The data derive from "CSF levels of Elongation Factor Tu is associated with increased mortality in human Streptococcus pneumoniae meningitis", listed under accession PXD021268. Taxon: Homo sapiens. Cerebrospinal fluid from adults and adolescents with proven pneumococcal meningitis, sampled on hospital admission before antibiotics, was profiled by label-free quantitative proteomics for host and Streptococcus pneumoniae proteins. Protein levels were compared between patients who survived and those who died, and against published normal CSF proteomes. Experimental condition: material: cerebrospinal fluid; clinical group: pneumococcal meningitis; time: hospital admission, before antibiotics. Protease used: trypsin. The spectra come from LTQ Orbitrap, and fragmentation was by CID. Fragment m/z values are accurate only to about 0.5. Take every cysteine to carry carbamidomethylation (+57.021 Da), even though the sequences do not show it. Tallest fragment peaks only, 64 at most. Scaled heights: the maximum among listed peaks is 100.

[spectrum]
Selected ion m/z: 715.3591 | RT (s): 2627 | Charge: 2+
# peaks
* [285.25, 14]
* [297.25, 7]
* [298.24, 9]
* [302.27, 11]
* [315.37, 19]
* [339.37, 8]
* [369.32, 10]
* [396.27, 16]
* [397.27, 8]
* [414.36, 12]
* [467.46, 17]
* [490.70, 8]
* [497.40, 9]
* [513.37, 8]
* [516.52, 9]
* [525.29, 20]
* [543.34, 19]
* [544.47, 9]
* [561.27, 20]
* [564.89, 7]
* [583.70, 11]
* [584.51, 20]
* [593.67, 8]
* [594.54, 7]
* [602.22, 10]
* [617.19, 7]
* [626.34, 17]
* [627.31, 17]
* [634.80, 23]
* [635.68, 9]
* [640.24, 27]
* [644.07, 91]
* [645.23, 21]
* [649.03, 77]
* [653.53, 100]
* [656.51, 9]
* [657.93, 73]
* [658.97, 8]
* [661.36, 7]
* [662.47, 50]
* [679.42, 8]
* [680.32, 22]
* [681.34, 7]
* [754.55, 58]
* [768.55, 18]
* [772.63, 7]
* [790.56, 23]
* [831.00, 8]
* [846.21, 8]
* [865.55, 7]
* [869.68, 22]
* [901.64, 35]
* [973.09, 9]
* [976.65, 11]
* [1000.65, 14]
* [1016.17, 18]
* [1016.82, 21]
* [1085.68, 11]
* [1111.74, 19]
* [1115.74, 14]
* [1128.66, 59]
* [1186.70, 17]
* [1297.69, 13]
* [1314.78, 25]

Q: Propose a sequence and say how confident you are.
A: QGEVFTKPQLWP
Estimated confidence: high

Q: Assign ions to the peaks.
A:
297.25,b3-18
298.24,b3-17
302.27,y2
315.37,b3
396.27,b4-18
414.36,b4
525.29,y4-18
543.34,y4 or b5-18
561.27,b5
564.89,b10^2
640.24,y5
657.93,b11^2
662.47,b6
768.55,y6
772.63,b7-18
790.56,b7
869.68,y7
1016.82,y8
1111.74,b10-17
1115.74,y9
1128.66,b10
1297.69,b11-17
1314.78,b11

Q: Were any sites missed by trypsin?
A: There are none.

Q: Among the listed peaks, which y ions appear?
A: y2, y5, y6, y7, y8 and y9.